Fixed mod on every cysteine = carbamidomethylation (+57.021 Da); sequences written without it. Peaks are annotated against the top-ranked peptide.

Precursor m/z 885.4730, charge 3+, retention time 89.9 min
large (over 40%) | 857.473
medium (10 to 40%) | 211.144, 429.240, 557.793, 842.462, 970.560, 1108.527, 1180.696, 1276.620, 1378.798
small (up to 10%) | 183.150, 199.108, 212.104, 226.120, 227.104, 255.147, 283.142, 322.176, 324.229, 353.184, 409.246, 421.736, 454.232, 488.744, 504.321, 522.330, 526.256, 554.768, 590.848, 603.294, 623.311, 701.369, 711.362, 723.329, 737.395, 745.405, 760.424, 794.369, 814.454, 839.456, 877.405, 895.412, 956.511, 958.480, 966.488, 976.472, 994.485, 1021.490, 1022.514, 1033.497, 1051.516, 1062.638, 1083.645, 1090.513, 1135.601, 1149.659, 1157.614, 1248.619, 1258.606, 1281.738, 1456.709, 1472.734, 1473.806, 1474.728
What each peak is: 857.47 = y(9); 1276.62 = b(15); 1180.70 = y(12); 211.14 = int PL; 1108.53 = b(13); 1378.80 = y(14); 970.56 = y(10); 429.24 = y(9)++; 994.49 = b(11); 183.15 = int PL-CO; 895.41 = b(10); 1248.62 = a(15); 877.41 = b(10)-H2O; 324.23 = int PLL; 1090.51 = b(13)-H2O; 199.11 = int PT; 1474.73 = b(17); 1258.61 = b(15)-H2O; 409.25 = int PTPL; 976.47 = b(11)-H2O; 760.42 = y(8); 723.33 = b(8); 522.33 = int PTPLL; 794.37 = b(9); 590.85 = y(12)++; 283.14 = int GGPA; 1033.50 = b(12)-H2O; 454.23 = b(5); 1051.52 = b(12); 966.49 = a(11); 1281.74 = y(13); 1456.71 = b(17)-H2O; 1083.65 = y(11); 212.10 = int GGP; 839.46 = y(9)-H2O; 353.18 = b(4); 226.12 = int GPA
Interpretation: PPSATGPDATVGGPAPTPLLPPSATASVK
Confidence: near certain
Chemical formula: C118H192N30O39
Mass error: +0.3 ppm
Share of listed intensity explained: 74%
Cleavages seen: 15 of 28
Source protein: KH domain-containing, RNA-binding, signal transduction-associated protein 1 (KHDRBS1, Q07666)
Location: 68-96
Taxon: Homo sapiens
Observed mass: 2653.397 Da
Order not shown by the fragments: P1-A4, G6-D8, P14-A15, P22-K29

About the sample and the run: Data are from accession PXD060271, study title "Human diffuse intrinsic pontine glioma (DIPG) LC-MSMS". Species of origin: Homo sapiens. Peptides were generated by digestion with trypsin. For these measurements the instrument was Q Exactive HF and fragmentation was done by HCD.